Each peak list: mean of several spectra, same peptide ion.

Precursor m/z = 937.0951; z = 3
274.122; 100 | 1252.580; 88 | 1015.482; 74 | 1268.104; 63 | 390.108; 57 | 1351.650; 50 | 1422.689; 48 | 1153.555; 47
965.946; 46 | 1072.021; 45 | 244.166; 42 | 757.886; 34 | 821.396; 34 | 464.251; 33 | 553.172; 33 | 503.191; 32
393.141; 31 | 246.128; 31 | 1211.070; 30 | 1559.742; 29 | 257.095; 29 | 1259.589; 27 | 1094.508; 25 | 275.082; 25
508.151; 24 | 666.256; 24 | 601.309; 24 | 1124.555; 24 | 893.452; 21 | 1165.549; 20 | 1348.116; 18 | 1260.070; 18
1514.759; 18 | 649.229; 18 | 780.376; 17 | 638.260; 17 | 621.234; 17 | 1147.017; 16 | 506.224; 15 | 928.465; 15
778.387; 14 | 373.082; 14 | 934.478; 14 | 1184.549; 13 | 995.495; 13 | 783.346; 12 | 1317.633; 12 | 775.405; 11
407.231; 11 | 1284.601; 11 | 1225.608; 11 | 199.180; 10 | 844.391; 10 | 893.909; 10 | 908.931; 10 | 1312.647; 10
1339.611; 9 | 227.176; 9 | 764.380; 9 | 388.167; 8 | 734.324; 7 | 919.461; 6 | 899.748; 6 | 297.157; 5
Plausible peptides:
  IC(cam)N(deam)DYIVNEQHAVSAC(cam)LGYHGYPK (confidence 95%)
PTMs: carbamidomethylation on C2, deamidation on N3 and carbamidomethylation on C16
Chemical formula: C123H181N33O39S2
Calculated monoisotopic mass: 2808.2636 Da
Protein's organism: Escherichia coli
Marked peaks:
274.122	b(2)
1252.580	y(11)
1015.482	y(18) 2+
1351.650	y(12)
1422.689	y(13)
1153.555	y(20) 2+
965.946	y(17) 2+
1072.021	y(19) 2+
244.166	y(2)
821.396	y(7)
464.251	y(4)
246.128	a(2)
1211.070	y(21) 2+
1559.742	y(14)
1259.589	y(22)-H2O 2+
1094.508	y(9)
601.309	y(5)
1165.549	y(10)
1260.070	y(22)-NH3 2+
649.229	b(5)-H2O
780.376	y(14) 2+
934.478	y(8)
407.231	y(3)
908.931	y(16) 2+
764.380	y(6)

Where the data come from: Organism of origin: Escherichia coli. Dissociation method: HCD.